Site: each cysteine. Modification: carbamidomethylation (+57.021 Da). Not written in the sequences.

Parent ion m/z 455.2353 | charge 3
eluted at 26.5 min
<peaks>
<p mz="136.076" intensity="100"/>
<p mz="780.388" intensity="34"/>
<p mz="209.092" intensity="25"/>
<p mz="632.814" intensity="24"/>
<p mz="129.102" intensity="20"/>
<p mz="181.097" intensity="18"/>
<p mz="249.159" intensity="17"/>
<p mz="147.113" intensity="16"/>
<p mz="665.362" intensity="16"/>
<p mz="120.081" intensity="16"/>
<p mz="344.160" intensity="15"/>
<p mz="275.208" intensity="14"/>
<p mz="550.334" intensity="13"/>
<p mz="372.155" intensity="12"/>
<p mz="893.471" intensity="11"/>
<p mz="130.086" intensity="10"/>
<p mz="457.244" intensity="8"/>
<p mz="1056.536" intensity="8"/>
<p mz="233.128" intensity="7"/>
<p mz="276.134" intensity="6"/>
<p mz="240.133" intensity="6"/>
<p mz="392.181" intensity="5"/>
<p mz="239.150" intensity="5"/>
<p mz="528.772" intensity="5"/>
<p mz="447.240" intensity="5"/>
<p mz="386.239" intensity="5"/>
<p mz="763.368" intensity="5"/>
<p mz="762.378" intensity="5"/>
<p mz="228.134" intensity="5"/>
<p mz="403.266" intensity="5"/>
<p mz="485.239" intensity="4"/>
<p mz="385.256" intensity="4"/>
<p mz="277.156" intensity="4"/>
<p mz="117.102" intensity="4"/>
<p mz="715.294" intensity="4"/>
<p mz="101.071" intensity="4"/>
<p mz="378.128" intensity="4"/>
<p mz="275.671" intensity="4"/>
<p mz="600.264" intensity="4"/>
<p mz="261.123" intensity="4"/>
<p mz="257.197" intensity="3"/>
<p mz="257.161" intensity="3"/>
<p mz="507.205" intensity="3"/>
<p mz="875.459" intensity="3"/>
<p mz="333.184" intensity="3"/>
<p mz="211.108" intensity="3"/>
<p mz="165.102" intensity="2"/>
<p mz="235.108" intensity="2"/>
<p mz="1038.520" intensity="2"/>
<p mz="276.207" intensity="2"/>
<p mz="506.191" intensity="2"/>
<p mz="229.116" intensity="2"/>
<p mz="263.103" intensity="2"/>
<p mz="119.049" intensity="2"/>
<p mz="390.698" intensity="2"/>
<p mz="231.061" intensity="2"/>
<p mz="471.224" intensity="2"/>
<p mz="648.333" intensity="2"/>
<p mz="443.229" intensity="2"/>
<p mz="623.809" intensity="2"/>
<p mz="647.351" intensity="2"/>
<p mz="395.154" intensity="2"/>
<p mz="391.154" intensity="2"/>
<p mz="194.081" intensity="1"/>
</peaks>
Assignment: VQ[-17.0265]PYLDDFQKK, leaning, 70%; or something unlisted, doubtful, 30%
Observed mass: 1362.684 Da
Matched peaks: 136.076 Y immonium; 780.388 y(6); 209.092 int(Q[-17.0265]P); 632.814 y(10) 2+; 129.102 y(1)-H2O; 181.097 int(Q[-17.0265]P-CO); 249.159 int(YL-CO); 147.113 y(1); 665.362 y(5); 120.081 F immonium; 275.208 y(2); 550.334 y(4); 372.155 int(Q[-17.0265]PY); 893.471 y(7); 130.086 y(1)-NH3; 1056.536 y(8); 233.128 int(PY-CO); 276.134 int(FQ); 392.181 int(YLD); 528.772 y(8) 2+; 447.240 y(7) 2+; 386.239 y(3)-NH3; 763.368 y(6)-NH3; 762.378 y(6)-H2O; 403.266 y(3); 485.239 int(Q[-17.0265]PYL); 385.256 y(3)-H2O; 277.156 int(YL); 101.071 Q immonium; 378.128 int(DDF); 275.671 y(4) 2+; 261.123 int(PY); 257.197 y(2)-H2O; 257.161 int(QK); 507.205 int(YLDD); 875.459 y(7)-H2O; 333.184 y(5) 2+; 211.108 b(2); 235.108 int(DF-CO); 1038.520 y(8)-H2O; 506.191 int(DDFQ); 229.116 int(LD); 263.103 int(DF); 390.698 y(6) 2+; 231.061 int(DD); 471.224 b(4); 648.333 y(5)-NH3; 443.229 a(4); 623.809 y(10)-H2O 2+; 647.351 y(5)-H2O; 194.081 b(2)-NH3

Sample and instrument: Sample species: Homo sapiens. Sample conditions: material: HDL from plasma; clinical group: healthy control (potential kidney donor). The digest was prepared with trypsin. These spectra were measured on Q Exactive.